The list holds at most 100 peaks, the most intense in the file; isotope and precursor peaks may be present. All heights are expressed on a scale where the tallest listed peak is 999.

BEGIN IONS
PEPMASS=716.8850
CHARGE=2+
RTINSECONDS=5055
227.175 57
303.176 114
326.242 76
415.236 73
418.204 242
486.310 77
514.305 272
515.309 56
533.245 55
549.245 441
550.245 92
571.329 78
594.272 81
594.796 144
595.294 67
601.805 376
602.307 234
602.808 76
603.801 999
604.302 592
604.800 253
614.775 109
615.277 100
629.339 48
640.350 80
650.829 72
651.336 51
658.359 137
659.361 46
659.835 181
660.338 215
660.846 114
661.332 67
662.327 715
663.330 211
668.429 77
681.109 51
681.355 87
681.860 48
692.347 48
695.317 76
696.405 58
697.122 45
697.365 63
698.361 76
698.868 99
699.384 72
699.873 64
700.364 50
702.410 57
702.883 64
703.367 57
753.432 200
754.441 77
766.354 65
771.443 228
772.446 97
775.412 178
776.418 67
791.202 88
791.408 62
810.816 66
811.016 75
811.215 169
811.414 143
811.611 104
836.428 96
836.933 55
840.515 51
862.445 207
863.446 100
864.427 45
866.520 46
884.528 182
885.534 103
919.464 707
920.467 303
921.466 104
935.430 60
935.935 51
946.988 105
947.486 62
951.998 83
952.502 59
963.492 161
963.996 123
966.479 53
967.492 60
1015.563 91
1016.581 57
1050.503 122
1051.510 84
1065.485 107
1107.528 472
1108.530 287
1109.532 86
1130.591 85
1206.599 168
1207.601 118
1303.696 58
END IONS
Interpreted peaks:
y3 +GAR	303.176
y4 +D	418.204
y5 +M	549.245
y6 +I	662.327
y7 +I	775.412
y8 +S	862.445
y9 +G	919.464
y10 +M	1050.503
y11 +G	1107.528
y12 +V	1206.599
y12²⁺	603.801
y13²⁺ +L	660.338
b2 +IL	227.175
b3 +V	326.242
b5 +GM	514.305
b6 +G	571.329
b7 +S	658.359
b8 +I	771.443
b9 +I	884.528
b10 +M	1015.563
b11 +D	1130.591
y12-H2O²⁺	594.796
b7-H2O	640.350
b8-H2O	753.432
b9-H2O	866.520
a5	486.310
b5 M+1	515.309
y5 M+1	550.245
y12-H2O²⁺ M+1	595.294
y12²⁺ M+1	604.302
y12²⁺ M+2	604.800
b7 M+1	659.361
y6 M+1	663.330
b8-H2O M+1	754.441
b8 M+1	772.446
y7 M+1	776.418
y8 M+1	863.446
b9 M+1	885.534
y9 M+1	920.467
y9 M+2	921.466
y10 M+1	1051.510
y11 M+1	1108.530
y11 M+2	1109.532
y12 M+1	1207.601
Proposed peptide: ILVGMGSIIMDGAR
Posterior probability: 0.99
Modified residues: none | Chemical formula: C61H109N17O18S2 | Error: -1.6 ppm | Explained intensity: 65% | Backbone bonds with an ion: 11 of 13

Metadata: Experimental condition: organism: acid mine drainage microbial community; material: biofilm; time: time point 0; setting: laboratory bioreactor, 40 °C, aerobic. Proteolysis was carried out with trypsin. Peptides were fragmented with CID and the spectra were recorded on LTQ Orbitrap Velos.